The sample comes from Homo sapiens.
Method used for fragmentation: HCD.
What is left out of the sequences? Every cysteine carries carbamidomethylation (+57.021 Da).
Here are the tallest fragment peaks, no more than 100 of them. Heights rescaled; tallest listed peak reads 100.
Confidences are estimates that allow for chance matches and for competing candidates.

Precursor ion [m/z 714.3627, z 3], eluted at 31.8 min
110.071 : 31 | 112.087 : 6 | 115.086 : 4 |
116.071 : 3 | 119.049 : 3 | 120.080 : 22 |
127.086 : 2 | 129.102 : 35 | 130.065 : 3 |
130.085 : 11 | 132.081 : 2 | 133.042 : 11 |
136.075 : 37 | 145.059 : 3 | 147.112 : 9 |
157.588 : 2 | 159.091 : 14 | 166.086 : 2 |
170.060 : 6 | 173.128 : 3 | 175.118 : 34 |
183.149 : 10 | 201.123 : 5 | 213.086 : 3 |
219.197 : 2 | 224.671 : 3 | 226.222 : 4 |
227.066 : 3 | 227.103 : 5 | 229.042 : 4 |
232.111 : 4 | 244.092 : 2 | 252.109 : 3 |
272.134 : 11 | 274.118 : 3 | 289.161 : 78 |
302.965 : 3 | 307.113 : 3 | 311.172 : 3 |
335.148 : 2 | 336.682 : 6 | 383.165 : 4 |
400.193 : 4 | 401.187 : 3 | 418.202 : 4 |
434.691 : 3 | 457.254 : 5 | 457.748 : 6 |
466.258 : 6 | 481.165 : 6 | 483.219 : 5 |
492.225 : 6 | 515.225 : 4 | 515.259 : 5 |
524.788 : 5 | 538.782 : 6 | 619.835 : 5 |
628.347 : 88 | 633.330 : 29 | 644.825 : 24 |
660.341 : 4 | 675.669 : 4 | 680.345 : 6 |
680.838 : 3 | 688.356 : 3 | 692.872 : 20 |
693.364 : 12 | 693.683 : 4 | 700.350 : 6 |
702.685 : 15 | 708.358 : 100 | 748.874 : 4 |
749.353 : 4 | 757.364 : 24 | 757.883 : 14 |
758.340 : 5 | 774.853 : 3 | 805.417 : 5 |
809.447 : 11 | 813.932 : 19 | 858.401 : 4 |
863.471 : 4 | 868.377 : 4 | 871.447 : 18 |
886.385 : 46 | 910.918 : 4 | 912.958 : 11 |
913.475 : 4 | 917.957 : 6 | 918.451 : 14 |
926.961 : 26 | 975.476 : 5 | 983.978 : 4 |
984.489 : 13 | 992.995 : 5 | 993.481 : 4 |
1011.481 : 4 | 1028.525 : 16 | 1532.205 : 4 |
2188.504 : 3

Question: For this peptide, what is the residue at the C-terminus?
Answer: R (arginine).

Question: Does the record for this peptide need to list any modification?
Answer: No, none.

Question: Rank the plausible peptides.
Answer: QDRDLEEPINFRLPENR
Certainty: near certain, 99%
Other candidates: none

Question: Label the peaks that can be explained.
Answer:
112.09  imm R-NH3
120.08  imm F
175.12  y1+
227.07  b2-NH3+
227.10  internal EP
244.09  b2+
272.13  y2-NH3+
289.16  y2+
383.17  b3-NH3+
400.19  b3+
418.20  y3+
434.69  b7-H2O++
457.25  y7-H2O++
457.75  y7-NH3++
466.26  y7++
483.22  b8-H2O++
492.23  b8++
515.23  b4+
515.26  y4+
619.84  y10-NH3++
628.35  y5+
633.33  y15+++
692.87  y11++
708.36  p-H2O+++
757.36  b12++
813.93  y13++
868.38  b7-H2O+
871.45  y14++
886.39  b7+
917.96  b15-H2O++
918.45  b15-NH3++
926.96  b15++
975.48  b16-NH3++
983.98  b16++
1028.53  y8-NH3+